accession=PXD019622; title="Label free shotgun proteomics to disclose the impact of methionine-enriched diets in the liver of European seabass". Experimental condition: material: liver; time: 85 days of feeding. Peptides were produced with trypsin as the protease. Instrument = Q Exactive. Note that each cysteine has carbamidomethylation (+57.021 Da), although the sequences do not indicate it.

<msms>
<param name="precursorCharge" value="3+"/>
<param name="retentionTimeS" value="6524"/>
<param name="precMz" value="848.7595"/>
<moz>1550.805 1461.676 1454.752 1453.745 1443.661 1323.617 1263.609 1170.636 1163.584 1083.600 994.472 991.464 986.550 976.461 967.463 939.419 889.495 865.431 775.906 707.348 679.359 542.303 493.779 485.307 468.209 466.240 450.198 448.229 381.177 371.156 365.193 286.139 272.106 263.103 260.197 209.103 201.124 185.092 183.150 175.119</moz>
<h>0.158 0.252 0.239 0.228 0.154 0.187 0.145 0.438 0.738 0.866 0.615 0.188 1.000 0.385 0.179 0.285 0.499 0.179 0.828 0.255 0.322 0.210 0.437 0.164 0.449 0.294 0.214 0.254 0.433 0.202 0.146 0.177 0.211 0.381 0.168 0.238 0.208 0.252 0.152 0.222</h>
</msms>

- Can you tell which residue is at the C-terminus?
  It is arginine (R).

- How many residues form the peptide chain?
  It contains 24 residues.

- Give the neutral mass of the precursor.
  That works out to 2543.257 Da: (m/z − 1.00728) × 3.

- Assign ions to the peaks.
  175.119 is y1 +R; 679.359 is y5; 889.495 is y7 +PL; 986.550 is y8 +P; 493.779 is y8^2; 1083.600 is y9 +P; 542.303 is y9^2; 1170.636 is y10 +S; 1453.745 is y13 +PAD; 1550.805 is y14 +P; 775.906 is y14^2; 209.103 is b2 +HA; 365.193 is b4 +GV; 466.240 is b5 +T; 707.348 is b8 +PSG; 994.472 is b10 +WT; 1461.676 is b15; 448.229 is b5-18; 976.461 is b10-18; 1443.661 is b15-18; 185.092 is internal-PS; 201.124 is internal-VT; 286.139 is internal-TPS; 371.156 is internal-PADS; 381.177 is internal-PPAD; 468.209 is internal-PPADS; 1454.752 is y13 13C

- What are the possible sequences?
  HAGVTPSGWTPPADSPPPLPYMIR
Probability: 0.99